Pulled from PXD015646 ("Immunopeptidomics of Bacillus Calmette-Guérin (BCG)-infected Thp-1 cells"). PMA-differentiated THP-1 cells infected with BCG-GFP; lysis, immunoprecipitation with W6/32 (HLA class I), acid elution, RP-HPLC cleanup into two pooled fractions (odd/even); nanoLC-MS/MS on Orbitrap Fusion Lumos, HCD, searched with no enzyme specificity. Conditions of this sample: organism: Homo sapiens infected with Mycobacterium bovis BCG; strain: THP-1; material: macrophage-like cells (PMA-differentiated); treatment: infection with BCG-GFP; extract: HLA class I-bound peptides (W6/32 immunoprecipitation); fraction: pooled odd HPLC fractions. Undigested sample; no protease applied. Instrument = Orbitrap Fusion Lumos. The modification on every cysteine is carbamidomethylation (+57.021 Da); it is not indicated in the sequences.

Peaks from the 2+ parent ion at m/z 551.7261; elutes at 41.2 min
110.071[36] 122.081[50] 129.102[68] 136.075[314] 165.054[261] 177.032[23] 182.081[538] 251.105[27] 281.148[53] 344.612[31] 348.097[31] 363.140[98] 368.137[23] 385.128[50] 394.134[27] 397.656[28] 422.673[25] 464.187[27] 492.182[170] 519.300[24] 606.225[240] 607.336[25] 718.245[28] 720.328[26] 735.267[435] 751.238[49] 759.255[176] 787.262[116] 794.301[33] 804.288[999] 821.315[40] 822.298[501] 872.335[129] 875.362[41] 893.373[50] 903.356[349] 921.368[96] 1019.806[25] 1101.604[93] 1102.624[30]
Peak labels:
182.081 → y1
281.148 → y2
363.140 → b3
492.182 → b4
606.225 → b5
735.267 → b6
368.137 → b6++
822.298 → b7
921.368 → b8
718.245 → b6-NH3
804.288 → b7-H2O
903.356 → b8-H2O
464.187 → a4
794.301 → a7
893.373 → a8
110.071 → immonium H
136.075 → immonium Y
Suggested sequence: (pyro)-QNHENESVY
Estimated confidence: 99%
PTMs: cyclisation to pyroglutamate on the N-terminus
Molecular formula: C46H63N13O19
Calculated monoisotopic mass: 1101.4363 Da
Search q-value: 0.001
Neutral mass: 1101.438 Da